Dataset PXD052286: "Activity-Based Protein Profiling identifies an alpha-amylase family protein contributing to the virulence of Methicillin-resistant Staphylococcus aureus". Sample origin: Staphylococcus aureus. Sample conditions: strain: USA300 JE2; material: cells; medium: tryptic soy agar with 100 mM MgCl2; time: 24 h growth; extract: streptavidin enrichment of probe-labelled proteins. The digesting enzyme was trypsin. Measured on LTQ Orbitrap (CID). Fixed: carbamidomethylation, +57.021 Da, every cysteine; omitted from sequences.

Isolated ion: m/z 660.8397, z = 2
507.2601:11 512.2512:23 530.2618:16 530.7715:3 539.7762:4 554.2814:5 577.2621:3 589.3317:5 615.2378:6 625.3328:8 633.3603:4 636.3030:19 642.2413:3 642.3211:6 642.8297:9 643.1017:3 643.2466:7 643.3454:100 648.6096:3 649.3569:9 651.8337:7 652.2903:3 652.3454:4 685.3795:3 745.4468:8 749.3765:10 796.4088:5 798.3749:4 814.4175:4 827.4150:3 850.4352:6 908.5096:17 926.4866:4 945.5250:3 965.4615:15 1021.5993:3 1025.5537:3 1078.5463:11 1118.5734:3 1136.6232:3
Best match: EIIDTIESICK (99%)
Calculated monoisotopic mass: 1319.6643 Da | Precursor error: +0.4 ppm | Explained intensity: 25% | Bonds covered: 5 of 10 | Residues whose order the peaks leave open: E1-I2, T5-I6, S8-K11
What each peak is: 507.2601 = y_4; 636.3030 = y_5; 850.4352 = y_7; 965.4615 = y_8; 1078.5463 = y_9; 539.7762 = y_9^2; 685.3795 = b_6; 814.4175 = b_7; 530.7715 = y_9-18^2; 554.2814 = b_5-18; 796.4088 = b_7-18; 651.8337 = prec-18^2